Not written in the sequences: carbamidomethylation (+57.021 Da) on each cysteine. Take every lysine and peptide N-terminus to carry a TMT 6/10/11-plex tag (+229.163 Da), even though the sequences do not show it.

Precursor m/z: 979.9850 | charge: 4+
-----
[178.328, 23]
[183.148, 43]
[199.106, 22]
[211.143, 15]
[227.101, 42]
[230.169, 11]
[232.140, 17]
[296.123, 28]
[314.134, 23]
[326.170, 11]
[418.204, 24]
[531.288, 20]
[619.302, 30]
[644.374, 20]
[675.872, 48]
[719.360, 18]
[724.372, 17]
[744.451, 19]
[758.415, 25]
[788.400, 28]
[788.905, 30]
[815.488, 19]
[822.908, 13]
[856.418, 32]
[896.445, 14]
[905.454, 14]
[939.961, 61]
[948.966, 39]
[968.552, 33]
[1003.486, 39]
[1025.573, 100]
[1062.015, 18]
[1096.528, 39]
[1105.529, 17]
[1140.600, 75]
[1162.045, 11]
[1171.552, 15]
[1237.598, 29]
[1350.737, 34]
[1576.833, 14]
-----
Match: MTEQHFPHPIQSFSPESMPEPLN(deam)GPINILGEGR (99%)
Formula: C171[13C]4H267N44[15N]O53S2 | Calculated mass: 3915.9127 Da | Explained intensity: 93% | Bonds covered: 20 of 32 | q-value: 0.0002 | Source protein: Phosphoribosylformylglycinamidine synthase (PFAS, O15067) | Measured neutral mass: 3915.911 Da
Peak assignments:
183.148 internal-PI-CO
199.106 internal-PE-CO
211.143 internal-PI
227.101 internal-PE
230.169 cleaved tag
232.140 y2
296.123 internal-SPE-H2O
314.134 internal-SPE
326.170 internal-PLN(deam)
418.204 y4
531.288 y5
619.302 b8++
644.374 y6
675.872 y13++
719.360 b4
724.372 b10++
758.415 y7
788.400 b11++
788.905 b11++ isotope
822.908 b12-H2O++
856.418 b5
896.445 b13-H2O++
905.454 b13++
939.961 b14-H2O++
948.966 b14++
968.552 y9
1003.486 b6
1025.573 y10
1062.015 b16++
1096.528 b17-H2O++
1105.529 b17++
1140.600 y11
1162.045 b18-H2O++
1237.598 b8
1350.737 y13
1576.833 y15

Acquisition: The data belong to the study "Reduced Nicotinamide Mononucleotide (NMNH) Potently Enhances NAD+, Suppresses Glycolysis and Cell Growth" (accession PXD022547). Biological source: Homo sapiens. Sample details: material: cultured cells. The proteins had been digested by trypsin. Instrument: Orbitrap Fusion Lumos; fragmentation: HCD.